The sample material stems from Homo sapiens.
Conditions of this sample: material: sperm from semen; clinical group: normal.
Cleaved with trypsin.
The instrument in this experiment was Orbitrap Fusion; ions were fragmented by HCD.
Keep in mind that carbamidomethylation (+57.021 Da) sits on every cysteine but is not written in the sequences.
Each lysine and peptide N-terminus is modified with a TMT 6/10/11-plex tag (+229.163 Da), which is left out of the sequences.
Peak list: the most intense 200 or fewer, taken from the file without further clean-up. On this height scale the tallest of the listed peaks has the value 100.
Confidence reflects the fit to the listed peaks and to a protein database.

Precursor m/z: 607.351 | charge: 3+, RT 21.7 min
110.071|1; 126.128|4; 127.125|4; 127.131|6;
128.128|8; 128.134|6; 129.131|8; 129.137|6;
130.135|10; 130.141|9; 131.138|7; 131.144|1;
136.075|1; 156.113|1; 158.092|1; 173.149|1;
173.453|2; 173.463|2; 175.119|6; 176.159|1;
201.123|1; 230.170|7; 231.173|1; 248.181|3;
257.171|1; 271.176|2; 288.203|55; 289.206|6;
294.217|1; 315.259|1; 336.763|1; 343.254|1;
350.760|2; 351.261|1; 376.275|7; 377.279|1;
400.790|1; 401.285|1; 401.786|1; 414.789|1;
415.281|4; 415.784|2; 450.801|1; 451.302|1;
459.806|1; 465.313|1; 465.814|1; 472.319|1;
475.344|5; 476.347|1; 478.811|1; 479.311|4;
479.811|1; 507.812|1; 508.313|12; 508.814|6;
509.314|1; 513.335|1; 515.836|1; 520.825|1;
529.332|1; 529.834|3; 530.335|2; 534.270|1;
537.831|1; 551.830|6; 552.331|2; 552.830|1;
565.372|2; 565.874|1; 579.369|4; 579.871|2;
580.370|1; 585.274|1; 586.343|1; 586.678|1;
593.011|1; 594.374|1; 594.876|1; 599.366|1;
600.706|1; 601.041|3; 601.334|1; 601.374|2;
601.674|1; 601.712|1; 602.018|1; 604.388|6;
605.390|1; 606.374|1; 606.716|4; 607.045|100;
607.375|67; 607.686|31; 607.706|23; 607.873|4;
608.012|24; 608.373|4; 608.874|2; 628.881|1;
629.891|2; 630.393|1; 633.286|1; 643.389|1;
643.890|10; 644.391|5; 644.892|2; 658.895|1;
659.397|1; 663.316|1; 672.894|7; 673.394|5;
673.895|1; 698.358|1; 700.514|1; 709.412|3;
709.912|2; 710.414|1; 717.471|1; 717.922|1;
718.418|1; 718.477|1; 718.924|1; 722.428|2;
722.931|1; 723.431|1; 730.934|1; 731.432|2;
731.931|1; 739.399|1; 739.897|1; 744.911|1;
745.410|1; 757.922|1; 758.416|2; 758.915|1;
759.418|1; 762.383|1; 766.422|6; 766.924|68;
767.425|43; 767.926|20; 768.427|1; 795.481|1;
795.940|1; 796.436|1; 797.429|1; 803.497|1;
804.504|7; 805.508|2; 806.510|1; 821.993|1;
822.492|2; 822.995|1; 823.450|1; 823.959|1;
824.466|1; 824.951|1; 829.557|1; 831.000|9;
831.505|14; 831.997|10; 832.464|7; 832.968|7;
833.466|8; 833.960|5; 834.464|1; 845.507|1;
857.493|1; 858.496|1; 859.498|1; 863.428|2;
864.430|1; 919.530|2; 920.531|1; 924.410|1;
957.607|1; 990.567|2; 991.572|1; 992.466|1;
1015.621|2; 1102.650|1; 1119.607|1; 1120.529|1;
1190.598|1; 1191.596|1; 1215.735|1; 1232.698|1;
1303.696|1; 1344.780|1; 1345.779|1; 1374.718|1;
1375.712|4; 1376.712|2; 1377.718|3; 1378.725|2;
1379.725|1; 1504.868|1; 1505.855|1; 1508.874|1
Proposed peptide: LKQETVEMDIR (near certain, 99%)
Modifications: only the fixed ones
Chemical formula: C73[13C]8H140N18[15N]2O24S
Calculated mass: 1819.0279 Da
Backbone bonds with an ion: 10 of 10
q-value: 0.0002
Protein's organism: Homo sapiens
Observed mass: 1819.031 Da
Fragment assignments: 175.119 = y1 | 288.203 = y2 | 534.270 = y4 | 663.316 = y5 | 762.383 = y6 | 863.428 = y7 | 992.466 = y8 | 1120.529 = y9 | 739.399 = y10^2 | 343.254 = b1 | 700.514 = b2 | 350.760 = b2^2 | 414.789 = b3^2 | 957.607 = b4 | 479.311 = b4^2 | 529.834 = b5^2 | 579.369 = b6^2 | 643.890 = b7^2 | 709.412 = b8^2 | 766.924 = b9^2 | 158.092 = y1-NH3 | 271.176 = y2-NH3 | 520.825 = b5-H2O^2 | 757.922 = b9-H2O^2 | 758.416 = b9-NH3^2 | 315.259 = a1 | 601.674 = prec-NH3^3 | 201.123 = TV internal | 230.170 = tag ion | 126.128 = tag reporter | 127.125 = tag reporter | 127.131 = tag reporter | 128.128 = tag reporter | 128.134 = tag reporter | 129.131 = tag reporter | 129.137 = tag reporter | 130.135 = tag reporter | 130.141 = tag reporter | 131.138 = tag reporter | 131.144 = tag reporter | 231.173 = tag ion iso1 | 289.206 = y2 iso1 | 351.261 = b2^2 iso1 | 479.811 = b4^2 iso1 | 530.335 = b5^2 iso1 | 579.871 = b6^2 iso1 | 580.370 = b6^2 iso2 | 644.391 = b7^2 iso1 | 644.892 = b7^2 iso2 | 709.912 = b8^2 iso1 | 710.414 = b8^2 iso2 | 739.897 = y10^2 iso1 | 758.915 = b9-NH3^2 iso1 | 759.418 = b9-NH3^2 iso2 | 767.425 = b9^2 iso1 | 767.926 = b9^2 iso2 | 768.427 = b9^2 iso3 | 864.430 = y7 iso1
Probably mixed in: KLEADSLEVK, 3+, precursor 607.04. Ions: 376.275 = y1 | 475.344 = y2 | 604.388 = y3 | 717.471 = y4 | 804.504 = y5 | 829.557 = b3 | 919.530 = y6 | 990.567 = y7 | 1015.621 = b5 | 1102.650 = b6 | 1119.607 = y8 | 1215.735 = b7 | 1232.698 = y9 | 1344.780 = b8